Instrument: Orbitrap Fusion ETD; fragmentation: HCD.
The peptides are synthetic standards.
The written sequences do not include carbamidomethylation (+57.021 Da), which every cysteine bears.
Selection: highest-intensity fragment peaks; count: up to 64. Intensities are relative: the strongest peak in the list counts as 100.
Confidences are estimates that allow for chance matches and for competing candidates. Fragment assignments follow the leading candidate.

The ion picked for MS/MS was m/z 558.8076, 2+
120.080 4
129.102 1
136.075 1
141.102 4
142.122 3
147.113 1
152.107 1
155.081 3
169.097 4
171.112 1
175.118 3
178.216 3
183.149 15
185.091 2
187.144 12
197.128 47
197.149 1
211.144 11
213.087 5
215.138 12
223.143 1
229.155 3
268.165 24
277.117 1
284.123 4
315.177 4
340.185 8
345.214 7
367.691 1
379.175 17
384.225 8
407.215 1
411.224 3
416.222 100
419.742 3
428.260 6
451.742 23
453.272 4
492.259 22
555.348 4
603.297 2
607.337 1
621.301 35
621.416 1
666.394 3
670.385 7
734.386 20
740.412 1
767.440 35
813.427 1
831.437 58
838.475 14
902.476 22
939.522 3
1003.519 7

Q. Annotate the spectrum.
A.
m/z 175.118: y1 +R
m/z 379.175: y3 +GM[Oxidation]
m/z 492.259: y4 +I
m/z 621.301: y5 +E
m/z 734.386: y6 +L
m/z 831.437: y7 +P
m/z 416.222: y7++
m/z 902.476: y8 +A
m/z 451.742: y8++
m/z 1003.519: y9 +T
m/z 215.138: b2 +LT
m/z 315.177: y3-CH4SO
m/z 428.260: y4-CH4SO
m/z 603.297: y5-H2O
m/z 670.385: y6-CH4SO
m/z 767.440: y7-CH4SO
m/z 813.427: y7-H2O
m/z 384.225: y7-CH4SO++
m/z 407.215: y7-H2O++
m/z 838.475: y8-CH4SO
m/z 419.742: y8-CH4SO++
m/z 939.522: y9-CH4SO
m/z 197.128: b2-H2O
m/z 268.165: b3-H2O
m/z 187.144: a2
m/z 141.102: internal AP-CO
m/z 169.097: internal AP
m/z 171.112: internal IG
m/z 183.149: internal PL-CO
m/z 211.144: internal PL
m/z 340.185: internal PLE
m/z 411.224: internal APLE
m/z 453.272: internal PLEI

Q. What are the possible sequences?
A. LTAPLEIGM[Oxidation]R (99%)

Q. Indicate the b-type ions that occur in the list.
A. b2.